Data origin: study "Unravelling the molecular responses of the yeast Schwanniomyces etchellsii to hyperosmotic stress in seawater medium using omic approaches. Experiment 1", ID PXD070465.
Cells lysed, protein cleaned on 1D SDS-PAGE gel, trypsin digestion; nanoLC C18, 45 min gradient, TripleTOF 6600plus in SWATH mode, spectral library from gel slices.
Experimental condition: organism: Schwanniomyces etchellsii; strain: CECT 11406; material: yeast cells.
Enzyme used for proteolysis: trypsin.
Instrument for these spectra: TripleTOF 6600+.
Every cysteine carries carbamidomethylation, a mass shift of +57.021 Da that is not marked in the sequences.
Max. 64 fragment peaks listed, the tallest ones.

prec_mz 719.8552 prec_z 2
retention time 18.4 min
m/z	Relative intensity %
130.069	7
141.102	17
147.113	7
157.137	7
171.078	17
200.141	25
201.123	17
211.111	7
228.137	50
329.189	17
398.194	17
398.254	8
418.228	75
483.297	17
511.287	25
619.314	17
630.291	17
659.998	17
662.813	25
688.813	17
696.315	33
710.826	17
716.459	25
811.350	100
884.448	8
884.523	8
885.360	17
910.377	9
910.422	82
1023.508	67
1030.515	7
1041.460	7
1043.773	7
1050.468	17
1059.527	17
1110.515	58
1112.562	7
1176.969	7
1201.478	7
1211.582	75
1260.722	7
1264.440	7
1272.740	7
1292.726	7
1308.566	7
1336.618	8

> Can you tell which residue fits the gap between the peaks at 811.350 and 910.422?
Gap: 99.072 | Match: valine (V) | Residue mass: 99.068

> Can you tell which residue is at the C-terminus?
Residue: lysine (K).

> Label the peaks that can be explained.
m/z 811.350: y7
m/z 910.422: y8
m/z 418.228: y4
m/z 1211.582: y11
m/z 1023.508: y9
m/z 1110.515: y10
m/z 228.137: b2
m/z 696.315: y6
m/z 200.141: a2
m/z 511.287: b5-H2O
m/z 201.123: SL internal
m/z 147.113: y1
m/z 211.111: b2-NH3

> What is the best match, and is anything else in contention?
#1 LNTSLVDYDPSSK	99%

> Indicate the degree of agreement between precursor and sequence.
Taking 719.8566 as the calculated m/z, the error equals -2.0 ppm.